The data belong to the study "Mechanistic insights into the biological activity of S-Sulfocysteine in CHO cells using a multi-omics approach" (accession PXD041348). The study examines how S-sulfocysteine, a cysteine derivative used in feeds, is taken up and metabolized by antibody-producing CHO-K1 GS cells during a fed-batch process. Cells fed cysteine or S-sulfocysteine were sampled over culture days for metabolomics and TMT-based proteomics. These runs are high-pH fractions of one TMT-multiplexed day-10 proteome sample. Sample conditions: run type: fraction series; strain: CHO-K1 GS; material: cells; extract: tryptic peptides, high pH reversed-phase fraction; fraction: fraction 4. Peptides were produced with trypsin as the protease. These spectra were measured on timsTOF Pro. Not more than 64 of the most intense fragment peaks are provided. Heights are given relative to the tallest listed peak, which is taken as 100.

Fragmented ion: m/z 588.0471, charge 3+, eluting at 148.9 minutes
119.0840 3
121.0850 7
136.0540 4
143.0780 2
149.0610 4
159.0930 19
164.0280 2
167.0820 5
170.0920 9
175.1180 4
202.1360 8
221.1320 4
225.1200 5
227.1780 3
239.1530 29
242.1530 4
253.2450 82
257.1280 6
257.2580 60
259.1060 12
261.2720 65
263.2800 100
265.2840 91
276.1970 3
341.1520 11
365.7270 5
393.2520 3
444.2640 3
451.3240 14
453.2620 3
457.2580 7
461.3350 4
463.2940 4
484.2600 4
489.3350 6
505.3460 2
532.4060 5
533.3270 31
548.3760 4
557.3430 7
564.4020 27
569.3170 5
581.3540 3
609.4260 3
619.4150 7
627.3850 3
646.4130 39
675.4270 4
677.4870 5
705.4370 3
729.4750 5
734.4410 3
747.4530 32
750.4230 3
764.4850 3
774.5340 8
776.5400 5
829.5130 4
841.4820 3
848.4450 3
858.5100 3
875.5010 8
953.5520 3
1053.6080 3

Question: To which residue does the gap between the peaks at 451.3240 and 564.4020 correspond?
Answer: Peak-to-peak difference 113.0780; matches leucine or isoleucine (L/I), residue mass 113.0841.

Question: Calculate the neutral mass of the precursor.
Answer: From (m/z − 1.00728) × 3 we get 1761.119 Da.

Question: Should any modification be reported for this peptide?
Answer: Yes, the following: a TMTpro tag on the N-terminus and a TMTpro tag on K10.

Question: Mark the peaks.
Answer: y1 = 451.3240, y2 = 564.4020, y3 = 677.4870, y4 = 774.5340, b2 = 533.3270, b3 = 646.4130, b4 = 747.4530, b5 = 875.5010

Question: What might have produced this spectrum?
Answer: [TMTpro]-VELTQLPLLK[TMTpro]
How sure: 99%

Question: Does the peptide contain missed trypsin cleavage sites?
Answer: Zero.